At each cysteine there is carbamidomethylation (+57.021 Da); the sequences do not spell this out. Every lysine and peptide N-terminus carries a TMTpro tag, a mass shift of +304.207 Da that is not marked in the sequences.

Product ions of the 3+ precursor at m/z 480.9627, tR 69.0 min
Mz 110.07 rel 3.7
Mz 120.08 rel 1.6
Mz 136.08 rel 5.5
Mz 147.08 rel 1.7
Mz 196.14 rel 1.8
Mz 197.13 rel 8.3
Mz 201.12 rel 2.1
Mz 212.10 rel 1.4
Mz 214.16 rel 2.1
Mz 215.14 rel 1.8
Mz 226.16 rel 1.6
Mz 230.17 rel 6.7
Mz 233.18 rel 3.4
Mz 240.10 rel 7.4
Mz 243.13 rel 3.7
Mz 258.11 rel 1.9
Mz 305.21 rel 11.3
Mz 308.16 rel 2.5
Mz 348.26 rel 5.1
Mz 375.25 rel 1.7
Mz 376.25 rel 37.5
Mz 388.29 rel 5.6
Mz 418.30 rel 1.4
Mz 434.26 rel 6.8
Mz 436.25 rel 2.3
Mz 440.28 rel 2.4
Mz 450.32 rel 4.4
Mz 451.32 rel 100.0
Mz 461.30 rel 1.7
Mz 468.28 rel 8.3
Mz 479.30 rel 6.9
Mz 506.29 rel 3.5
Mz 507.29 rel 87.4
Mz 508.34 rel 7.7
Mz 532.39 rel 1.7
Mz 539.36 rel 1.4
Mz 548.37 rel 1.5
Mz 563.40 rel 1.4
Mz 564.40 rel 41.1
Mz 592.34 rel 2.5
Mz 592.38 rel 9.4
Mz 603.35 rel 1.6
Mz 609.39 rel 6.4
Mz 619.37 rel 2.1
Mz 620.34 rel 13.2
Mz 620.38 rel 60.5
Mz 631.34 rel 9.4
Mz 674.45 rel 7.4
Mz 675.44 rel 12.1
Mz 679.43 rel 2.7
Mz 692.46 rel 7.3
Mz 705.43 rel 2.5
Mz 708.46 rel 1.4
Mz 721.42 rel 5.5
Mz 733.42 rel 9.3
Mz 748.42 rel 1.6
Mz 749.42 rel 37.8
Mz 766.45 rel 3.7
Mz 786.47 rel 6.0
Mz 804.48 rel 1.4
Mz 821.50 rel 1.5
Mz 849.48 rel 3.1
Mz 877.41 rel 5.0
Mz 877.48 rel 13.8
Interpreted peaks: y1 +K (451.32) | y1^2 (226.16) | y2 +L (564.40) | y3 +Q (692.46) | y4 +E (821.50) | b1 +A (376.25) | b2 +M (507.29) | b3 +L (620.38) | b4 +E (749.42) | b5 +Q (877.48) | y3-H2O (674.45) | y3-NH3 (675.44) | y4-NH3 (804.48) | a1 (348.26) | a2 (479.30) | a3 (592.38) | a4 (721.42) | a5 (849.48) | internal-LE-CO (215.14) | internal-EQ-H2O (240.10) | internal-LE (243.13) | internal-EQ (258.11) | whole tag (305.21)
Ranking: {"AMLEQLK": "confident, 99%"}
Backbone bonds with an ion: 6 of 6
Neutral mass: 1439.866 Da
Order not shown by the fragments: none

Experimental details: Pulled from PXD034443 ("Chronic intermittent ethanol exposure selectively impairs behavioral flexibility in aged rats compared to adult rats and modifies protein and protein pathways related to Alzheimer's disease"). Source species: Rattus norvegicus. Experimental condition: material: hippocampus; time: young adult (8 weeks old at start); tmt mix: ethanol gavage and water gavage rats; fraction: 11. The protein sample was treated with trypsin for digestion. Acquired on Q Exactive HF.